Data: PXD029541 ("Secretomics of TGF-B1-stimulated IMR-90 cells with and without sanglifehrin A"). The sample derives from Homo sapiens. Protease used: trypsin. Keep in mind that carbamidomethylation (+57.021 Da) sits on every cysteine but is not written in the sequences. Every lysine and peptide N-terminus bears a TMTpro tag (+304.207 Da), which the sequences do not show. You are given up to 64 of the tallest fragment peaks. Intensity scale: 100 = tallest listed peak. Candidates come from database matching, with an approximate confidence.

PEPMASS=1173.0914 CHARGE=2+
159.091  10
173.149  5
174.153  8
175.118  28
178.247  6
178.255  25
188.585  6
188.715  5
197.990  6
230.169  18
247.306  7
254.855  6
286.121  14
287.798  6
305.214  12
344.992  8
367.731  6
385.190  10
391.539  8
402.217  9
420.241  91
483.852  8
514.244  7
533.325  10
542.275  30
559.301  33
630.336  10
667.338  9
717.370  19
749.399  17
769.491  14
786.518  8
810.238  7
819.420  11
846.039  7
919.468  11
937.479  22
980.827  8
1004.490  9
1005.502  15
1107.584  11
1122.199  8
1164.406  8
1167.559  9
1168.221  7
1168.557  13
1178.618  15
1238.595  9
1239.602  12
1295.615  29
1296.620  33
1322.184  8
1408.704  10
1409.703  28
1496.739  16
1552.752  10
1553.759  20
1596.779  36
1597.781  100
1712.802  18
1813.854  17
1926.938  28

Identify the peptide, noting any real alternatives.
DITDTSIGAYWTSAPGMVR
ID confidence: near certain, 99%
Next best: none

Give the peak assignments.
{"159.091": "imm. W", "175.118": "y1", "286.121": "internal-PGM", "305.214": "intact tag", "385.190": "internal-PGMV", "420.241": "b1", "533.325": "b2", "542.275": "y5-NH3", "559.301": "y5", "630.336": "y6", "717.370": "y7", "749.399": "b4", "919.468": "b6-H2O", "937.479": "b6", "1004.490": "y9", "1107.584": "b8", "1167.559": "y10", "1178.618": "b9", "1238.595": "y11", "1239.602": "y11 13C", "1295.615": "y12", "1296.620": "y12 13C", "1408.704": "y13", "1596.779": "y15"}

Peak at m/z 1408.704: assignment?
The identity of the m/z 1408.704 peak is y13: the last 13 residues (IGAYWTSAPGMVR), charge 1+.